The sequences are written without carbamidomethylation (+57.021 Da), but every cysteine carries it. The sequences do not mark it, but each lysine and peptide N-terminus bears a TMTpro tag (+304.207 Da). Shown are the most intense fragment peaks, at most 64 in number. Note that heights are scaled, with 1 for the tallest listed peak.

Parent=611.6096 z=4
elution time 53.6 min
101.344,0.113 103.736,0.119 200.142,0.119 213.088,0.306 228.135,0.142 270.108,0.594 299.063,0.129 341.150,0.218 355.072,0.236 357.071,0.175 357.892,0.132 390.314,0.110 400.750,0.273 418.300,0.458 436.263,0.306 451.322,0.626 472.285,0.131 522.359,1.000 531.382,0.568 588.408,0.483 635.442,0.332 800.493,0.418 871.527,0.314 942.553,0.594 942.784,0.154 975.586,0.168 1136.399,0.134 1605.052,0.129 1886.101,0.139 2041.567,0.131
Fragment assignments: 451.322 y(1) +K | 522.359 y(2) +A | 635.442 y(3) +L | 975.586 y(7) | 418.300 b(1) +L | 531.382 b(2) +L | 588.408 b(3) +G | 800.493 b(5) +PD | 871.527 b(6) +A | 942.553 b(7) +A | 200.142 internal-IN-CO | 213.088 internal-PD | 228.135 internal-IN | 270.108 internal-GPD | 341.150 internal-GPDA
Rank 1: LLGPDAAINLADPDGALAK (almost certain)
PTMs: only the fixed ones
Formula: C97[13C]14H185N23[15N]4O33
Calculated monoisotopic mass: 2442.3979 Da
Error: +4.6 ppm
Share of listed intensity explained: 72%
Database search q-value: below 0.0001
Order taken from the database: P4-D5, I8-D12, P13-A16

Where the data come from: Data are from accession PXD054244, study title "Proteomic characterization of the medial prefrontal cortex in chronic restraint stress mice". Sample origin: Mus musculus. Proteins were subjected to digestion with trypsin. The instrument used was Orbitrap Fusion Lumos.